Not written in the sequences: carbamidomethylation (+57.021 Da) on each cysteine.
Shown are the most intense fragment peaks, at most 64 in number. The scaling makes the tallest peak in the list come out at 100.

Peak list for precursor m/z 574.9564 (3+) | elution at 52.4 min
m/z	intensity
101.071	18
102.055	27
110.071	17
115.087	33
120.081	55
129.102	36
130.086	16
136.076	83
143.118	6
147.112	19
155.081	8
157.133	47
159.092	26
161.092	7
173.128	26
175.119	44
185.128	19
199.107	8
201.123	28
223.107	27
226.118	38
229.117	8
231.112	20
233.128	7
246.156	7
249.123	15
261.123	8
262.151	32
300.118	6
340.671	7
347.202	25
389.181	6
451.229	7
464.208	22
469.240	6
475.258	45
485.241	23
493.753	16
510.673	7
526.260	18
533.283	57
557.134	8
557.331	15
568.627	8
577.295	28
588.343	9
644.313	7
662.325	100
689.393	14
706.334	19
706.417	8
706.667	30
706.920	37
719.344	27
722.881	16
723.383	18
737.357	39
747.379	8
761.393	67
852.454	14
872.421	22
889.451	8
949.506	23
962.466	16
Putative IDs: {"TPNVGGPGGPQVEWTAR": "very strong"}
PTMs: none; Elemental formula: C75H115N23O24; Theoretical neutral mass: 1721.8485 Da; Matched intensity: 38%; Precursor neutral mass: 1721.847 Da; Order not shown by the fragments: T1-P2, N3-G5, P7-G9
Annotation:
101.071	18	imm(Q)
102.055	27	imm(E)
110.071	17	?
115.087	33	?
120.081	55	?
129.102	36	?
130.086	16	?
136.076	83	?
143.118	6	?
147.112	19	?
155.081	8	?
157.133	47	?
159.092	26	imm(W)
161.092	7	?
173.128	26	?
175.119	44	y1
185.128	19	?
199.107	8	b2
201.123	28	?
223.107	27	?
226.118	38	?
229.117	8	?
231.112	20	?
233.128	7	?
246.156	7	y2
249.123	15	?
261.123	8	?
262.151	32	?
300.118	6	?
340.671	7	?
347.202	25	y3
389.181	6	?
451.229	7	b5-H2O
464.208	22	?
469.240	6	b5
475.258	45	?
485.241	23	y8-NH3++
493.753	16	y8++
510.673	7	?
526.260	18	b6
533.283	57	y4
557.134	8	?
557.331	15	?
568.627	8	?
577.295	28	?
588.343	9	?
644.313	7	y5-H2O
662.325	100	y5
689.393	14	?
706.334	19	?
706.417	8	?
706.667	30	?
706.920	37	?
719.344	27	b9-H2O
722.881	16	?
723.383	18	?
737.357	39	b9
747.379	8	?
761.393	67	y6
852.454	14	?
872.421	22	y7-NH3
889.451	8	y7
949.506	23	?
962.466	16	b11

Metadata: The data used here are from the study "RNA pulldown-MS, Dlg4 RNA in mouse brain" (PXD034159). Species: Mus musculus. Sample details: material: brain lysate; extract: RNA pulldown eluate (biotin elution). The proteins underwent trypsin digestion. Instrument = Q Exactive HF.